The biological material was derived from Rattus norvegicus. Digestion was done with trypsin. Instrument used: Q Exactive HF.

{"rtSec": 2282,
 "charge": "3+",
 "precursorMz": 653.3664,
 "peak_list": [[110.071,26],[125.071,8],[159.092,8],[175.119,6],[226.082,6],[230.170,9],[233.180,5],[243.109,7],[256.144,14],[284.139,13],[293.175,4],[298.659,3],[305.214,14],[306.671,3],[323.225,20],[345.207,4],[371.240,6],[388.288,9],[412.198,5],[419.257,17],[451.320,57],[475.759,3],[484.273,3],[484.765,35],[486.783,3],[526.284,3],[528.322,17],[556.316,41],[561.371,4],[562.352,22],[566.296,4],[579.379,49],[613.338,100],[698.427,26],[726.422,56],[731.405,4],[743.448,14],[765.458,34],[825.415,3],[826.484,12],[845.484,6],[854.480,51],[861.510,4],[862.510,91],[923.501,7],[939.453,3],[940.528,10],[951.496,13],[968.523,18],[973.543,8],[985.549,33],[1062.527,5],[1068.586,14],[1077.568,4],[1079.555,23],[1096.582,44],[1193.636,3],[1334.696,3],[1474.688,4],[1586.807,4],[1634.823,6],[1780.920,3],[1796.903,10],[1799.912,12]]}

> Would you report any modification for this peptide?
Yes. To report: a TMTpro tag on the N-terminus and a TMTpro tag on K11.

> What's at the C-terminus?
K, that is, lysine.

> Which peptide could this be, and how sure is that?
- [TMTpro]-NHGLQNQPWQK[TMTpro] [99%]

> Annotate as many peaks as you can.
{"613.338": "b3", "862.510": "y4", "451.320": "y1", "726.422": "b4", "854.480": "b5", "579.379": "y2", "1096.582": "b7", "556.316": "b2", "484.765": "b6++", "765.458": "y3", "110.071": "immonium H", "698.427": "a4", "1079.555": "b7-NH3", "562.352": "y2-NH3", "968.523": "b6", "528.322": "a2", "419.257": "b1", "256.144": "int PW-CO", "1068.586": "a7", "305.214": "cleaved tag", "284.139": "int PW", "951.496": "b6-NH3", "826.484": "a5", "940.528": "a6", "159.092": "immonium W", "973.543": "y5-NH3", "243.109": "int QN", "845.484": "y4-NH3", "412.198": "int QPW", "561.371": "y2-H2O", "475.759": "b6-H2O++", "298.659": "b3-NH3++", "1193.636": "b8"}

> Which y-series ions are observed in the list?
y1, y2, y3 and y4.